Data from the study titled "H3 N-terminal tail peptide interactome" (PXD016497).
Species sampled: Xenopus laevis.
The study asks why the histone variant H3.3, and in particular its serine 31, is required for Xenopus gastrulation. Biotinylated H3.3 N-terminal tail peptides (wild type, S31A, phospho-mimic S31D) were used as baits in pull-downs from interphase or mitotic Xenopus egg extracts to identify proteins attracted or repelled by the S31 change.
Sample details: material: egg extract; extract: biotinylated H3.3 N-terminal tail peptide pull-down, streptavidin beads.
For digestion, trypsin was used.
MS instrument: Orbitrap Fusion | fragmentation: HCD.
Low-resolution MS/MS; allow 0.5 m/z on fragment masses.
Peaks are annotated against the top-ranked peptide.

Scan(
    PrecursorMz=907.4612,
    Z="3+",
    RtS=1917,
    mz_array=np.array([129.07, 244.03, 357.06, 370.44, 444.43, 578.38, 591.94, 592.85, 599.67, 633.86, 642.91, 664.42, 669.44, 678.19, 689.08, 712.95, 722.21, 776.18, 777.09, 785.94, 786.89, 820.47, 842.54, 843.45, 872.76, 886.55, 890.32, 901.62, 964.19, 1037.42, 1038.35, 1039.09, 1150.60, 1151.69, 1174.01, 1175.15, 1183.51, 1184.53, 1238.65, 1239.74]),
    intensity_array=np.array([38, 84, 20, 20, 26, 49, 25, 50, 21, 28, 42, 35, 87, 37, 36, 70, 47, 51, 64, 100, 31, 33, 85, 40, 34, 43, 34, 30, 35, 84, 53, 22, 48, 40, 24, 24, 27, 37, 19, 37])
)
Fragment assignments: y2 at 244.03; y3 at 357.06; y4 at 444.43; y7 at 689.08; y8 at 776.18; y11 at 1037.42; y12 at 1150.60; b11 at 1183.51; b12²⁺ at 642.91; b14²⁺ at 722.21; b15²⁺ at 785.94; b16²⁺ at 842.54; b25²⁺ at 1238.65; y1-H2O at 129.07; b12-H2O²⁺ at 633.86; b13²⁺ or b20³⁺ at 678.19; b24-NH3²⁺ or b24-H2O²⁺ at 1174.01; parent-H2O³⁺ at 901.62; y11 isotope at 1038.35; y12 isotope at 1151.69
Putative peptide: KEQTARDSPAVTASQLSSSSSSASIPK [very likely]
Modifications: none | Chemical formula: C111H190N34O45 | Precursor error: -0.2 ppm | Explained intensity: 54% | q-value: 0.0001 | Measured neutral mass: 2719.362 Da | Residues the ladder does not order: K1-V11, A13-S14, S21-A23, P26-K27